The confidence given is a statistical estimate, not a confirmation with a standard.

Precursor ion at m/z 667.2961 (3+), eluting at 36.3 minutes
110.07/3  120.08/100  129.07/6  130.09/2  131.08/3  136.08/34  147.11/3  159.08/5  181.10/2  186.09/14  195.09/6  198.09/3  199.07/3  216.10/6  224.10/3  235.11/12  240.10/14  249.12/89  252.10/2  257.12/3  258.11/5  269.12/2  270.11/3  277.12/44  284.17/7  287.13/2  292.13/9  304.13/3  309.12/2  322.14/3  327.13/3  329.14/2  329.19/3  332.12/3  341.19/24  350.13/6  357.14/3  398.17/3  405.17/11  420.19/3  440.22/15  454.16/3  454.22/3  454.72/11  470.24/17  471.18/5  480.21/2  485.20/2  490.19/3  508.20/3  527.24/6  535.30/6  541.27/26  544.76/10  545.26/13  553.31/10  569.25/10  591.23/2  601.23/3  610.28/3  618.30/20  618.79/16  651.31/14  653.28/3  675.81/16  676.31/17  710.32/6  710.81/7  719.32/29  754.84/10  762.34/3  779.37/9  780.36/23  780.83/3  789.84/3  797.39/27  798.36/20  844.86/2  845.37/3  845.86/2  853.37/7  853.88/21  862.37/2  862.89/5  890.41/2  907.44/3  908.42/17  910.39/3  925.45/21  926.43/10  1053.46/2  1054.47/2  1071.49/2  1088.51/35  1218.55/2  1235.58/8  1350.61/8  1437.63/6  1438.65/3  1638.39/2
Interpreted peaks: imm F at 120.08, a2 at 249.12, b2 at 277.12, y9 at 1088.51, imm Y at 136.08, y12(2+) at 719.32, y7 at 797.39, y5 at 541.27, y3 at 341.19, y7-17 at 780.36, y15-17(2+) at 853.88, y8 at 925.45, y14(2+) at 798.36, y4 at 470.24, y11(2+) M+1 at 676.31, y8-17 at 908.42, y11(2+) at 675.81, EQ-18 internal at 240.10, y6-18 at 651.31, y9(2+) M+1 at 545.26, y8-17(2+) at 454.72, b3 at 405.17, y9(2+) at 544.76, y13(2+) at 754.84, y7-18 at 779.37, YQ internal at 292.13, y10 at 1235.58, y11 at 1350.61, y2 at 284.17, y15-18(2+) at 853.37, y12-17(2+) at 710.81, QS internal at 216.10, y12 at 1437.63, SN(deam)F internal at 350.13, y12-18(2+) at 710.32, GH internal at 195.09, EQ internal at 258.11, SA internal at 159.08, SA-28 internal at 131.08, y14-17(2+) at 789.84, SN(deam)F-18 internal at 332.12, QQ internal at 257.12, y8-18 at 907.44, y1 at 147.11, QS-18 internal at 198.09, y8-18(2+) at 454.22, imm H at 110.07, YQQ internal at 420.19, QSA internal at 287.13, QSA-18 internal at 269.12, QAE internal at 329.14, y10-17 at 1218.55, y1-17 at 130.09, y15(2+) at 862.37, y9-17 at 1071.49
Potential peptides:
#1 FEQSASN(deam)FYQQQAEGHK (0.99)
Formula: C87H122N24O31 | Precursor error: -2.2 ppm | Observed mass: 1998.866 Da | Order taken from the database: F1-E2

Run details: The sample material stems from Homo sapiens. Protease used: trypsin. Fragmentation: HCD.